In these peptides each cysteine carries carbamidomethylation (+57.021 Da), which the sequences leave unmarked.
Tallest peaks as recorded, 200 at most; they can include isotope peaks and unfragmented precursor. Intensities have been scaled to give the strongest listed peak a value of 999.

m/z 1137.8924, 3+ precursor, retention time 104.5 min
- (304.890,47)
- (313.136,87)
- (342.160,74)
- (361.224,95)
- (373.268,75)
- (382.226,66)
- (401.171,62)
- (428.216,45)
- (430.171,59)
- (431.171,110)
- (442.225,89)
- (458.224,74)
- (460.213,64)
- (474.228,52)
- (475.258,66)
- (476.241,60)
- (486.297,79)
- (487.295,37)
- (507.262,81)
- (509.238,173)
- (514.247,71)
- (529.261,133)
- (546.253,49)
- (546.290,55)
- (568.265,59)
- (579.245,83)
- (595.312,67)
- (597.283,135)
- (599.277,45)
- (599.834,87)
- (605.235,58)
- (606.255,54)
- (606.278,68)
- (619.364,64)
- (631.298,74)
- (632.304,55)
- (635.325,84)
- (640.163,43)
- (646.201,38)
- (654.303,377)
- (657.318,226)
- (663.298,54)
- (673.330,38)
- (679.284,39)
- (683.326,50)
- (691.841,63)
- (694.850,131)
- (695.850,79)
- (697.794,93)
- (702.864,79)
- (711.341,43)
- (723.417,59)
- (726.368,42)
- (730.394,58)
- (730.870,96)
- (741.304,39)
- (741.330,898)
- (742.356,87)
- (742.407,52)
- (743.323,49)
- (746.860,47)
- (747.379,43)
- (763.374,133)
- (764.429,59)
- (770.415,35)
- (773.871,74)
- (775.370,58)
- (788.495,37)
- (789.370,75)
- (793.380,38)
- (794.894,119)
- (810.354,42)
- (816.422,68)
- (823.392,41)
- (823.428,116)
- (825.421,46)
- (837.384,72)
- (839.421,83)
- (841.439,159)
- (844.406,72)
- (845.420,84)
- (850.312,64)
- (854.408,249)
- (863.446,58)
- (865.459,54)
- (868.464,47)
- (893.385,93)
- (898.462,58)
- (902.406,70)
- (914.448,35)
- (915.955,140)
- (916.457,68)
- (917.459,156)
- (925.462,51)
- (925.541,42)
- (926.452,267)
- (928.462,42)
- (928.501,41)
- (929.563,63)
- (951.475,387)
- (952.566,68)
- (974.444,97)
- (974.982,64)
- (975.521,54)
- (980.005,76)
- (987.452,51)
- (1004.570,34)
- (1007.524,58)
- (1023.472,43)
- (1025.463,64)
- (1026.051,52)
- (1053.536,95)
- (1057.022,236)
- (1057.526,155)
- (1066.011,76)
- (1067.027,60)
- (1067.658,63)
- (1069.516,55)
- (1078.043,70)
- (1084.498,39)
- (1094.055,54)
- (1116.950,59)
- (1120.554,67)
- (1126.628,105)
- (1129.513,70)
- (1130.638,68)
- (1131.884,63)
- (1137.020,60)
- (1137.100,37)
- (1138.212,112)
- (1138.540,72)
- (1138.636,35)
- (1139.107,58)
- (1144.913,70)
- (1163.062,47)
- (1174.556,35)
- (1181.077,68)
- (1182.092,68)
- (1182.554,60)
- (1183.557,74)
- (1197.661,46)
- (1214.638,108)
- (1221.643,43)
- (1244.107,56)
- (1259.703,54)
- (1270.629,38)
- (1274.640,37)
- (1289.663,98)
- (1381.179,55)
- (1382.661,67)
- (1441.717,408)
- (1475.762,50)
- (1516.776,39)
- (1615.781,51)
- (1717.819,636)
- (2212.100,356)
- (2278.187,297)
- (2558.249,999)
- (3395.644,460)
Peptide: LPDTPADTYISITAEEIAQTVEQAISGSFMGR - strong
Mods: none
Calculated monoisotopic mass: 3410.6552 Da
Precursor error: +0.1 ppm
Share of listed intensity explained: 33%
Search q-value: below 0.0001
Measured neutral mass: 3410.655 Da
Ions assigned:
597.283: y5
654.303: y6
741.330: y7
854.408: y8
925.462: y9
1182.554: y11
1382.661: y13
691.841: y13²⁺
1163.062: y22²⁺
595.312: b6
974.444: b9
1174.556: b11
1717.819: b16
2558.249: b24
837.384: y8-NH3
683.326: y13-NH3²⁺
746.860: y14-H2O²⁺
839.421: y16-NH3²⁺
793.380: b8-H2O
1069.516: b10-H2O
1441.717: b14-H2O
2212.100: b21-H2O
1131.884: prec-H2O³⁺
428.216: internal-VEQA
458.224: internal-QTVE
1183.557: y11 13C

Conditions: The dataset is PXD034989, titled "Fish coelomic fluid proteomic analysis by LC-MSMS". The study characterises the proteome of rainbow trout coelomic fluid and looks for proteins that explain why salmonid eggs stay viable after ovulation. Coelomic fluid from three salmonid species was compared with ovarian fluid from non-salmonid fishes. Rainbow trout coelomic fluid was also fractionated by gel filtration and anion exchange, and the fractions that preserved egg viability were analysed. The proteins had been digested by trypsin. Instrument of acquisition: timsTOF Pro.